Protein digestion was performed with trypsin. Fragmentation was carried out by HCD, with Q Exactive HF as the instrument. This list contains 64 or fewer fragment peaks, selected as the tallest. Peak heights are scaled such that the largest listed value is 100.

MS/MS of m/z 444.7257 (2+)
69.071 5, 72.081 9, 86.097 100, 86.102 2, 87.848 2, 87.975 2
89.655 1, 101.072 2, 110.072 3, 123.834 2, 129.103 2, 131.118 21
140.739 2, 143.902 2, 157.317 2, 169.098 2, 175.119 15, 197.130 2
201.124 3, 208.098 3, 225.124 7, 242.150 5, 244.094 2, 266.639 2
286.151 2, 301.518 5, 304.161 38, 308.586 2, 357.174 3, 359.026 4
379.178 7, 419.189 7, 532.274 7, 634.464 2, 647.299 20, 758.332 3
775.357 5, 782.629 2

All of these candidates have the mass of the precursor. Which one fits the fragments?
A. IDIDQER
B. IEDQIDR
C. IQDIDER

Answer: C
Matched b and y fragment ions: 3 for A, 2 for B and 9 for C.

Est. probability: 99%
Interpreted peaks:
86.097 imm(L/I)
101.072 imm(Q)
175.119 y1+
225.124 b2-NH3+
242.150 b2+
244.094 int. QD
266.639 y4++
286.151 y2-H2O+
304.161 y2+
357.174 b3+
379.178 y6-H2O++
419.189 y3+
532.274 y4+
647.299 y5+
758.332 y6-NH3+
775.357 y6+